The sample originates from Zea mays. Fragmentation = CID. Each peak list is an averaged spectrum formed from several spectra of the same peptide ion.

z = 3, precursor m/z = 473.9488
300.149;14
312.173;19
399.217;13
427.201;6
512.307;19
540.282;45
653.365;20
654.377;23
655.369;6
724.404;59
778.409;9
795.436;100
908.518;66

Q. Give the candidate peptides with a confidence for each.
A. LVDALLAALLDHR
Confidence in the match: 0.99

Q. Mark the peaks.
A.
312.173 y2
427.201 y3
540.282 y4
653.365 y5
724.404 y6
795.436 y7
908.518 y8
399.217 b4
512.307 b5
778.409 y7-NH3
300.149 int DAL

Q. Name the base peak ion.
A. Peak m/z 795.436 -> y7: the last 7 residues (AALLDHR), charge 1+.